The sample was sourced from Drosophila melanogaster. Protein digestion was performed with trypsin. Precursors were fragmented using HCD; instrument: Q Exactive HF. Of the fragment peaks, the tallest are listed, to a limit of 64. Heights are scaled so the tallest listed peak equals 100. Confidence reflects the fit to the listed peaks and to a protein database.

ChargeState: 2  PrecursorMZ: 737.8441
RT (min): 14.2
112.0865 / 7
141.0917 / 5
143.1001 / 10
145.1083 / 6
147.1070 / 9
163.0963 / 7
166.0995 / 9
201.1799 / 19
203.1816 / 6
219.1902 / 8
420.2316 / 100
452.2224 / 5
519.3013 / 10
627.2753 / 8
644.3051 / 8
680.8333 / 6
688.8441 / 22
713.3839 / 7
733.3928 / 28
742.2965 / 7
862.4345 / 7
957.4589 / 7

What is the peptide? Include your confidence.
[iTRAQ8plex]-DVVDERRS[Phospho]D (confidence 0.99)

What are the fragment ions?
420.23 is b1+, 733.39 is b4+, 688.84 is parent-H3PO4++, 519.30 is b2+, 644.31 is y5-H3PO4+, 957.46 is y8-H3PO4+, 862.43 is b5+, 112.09 is immonium R-NH3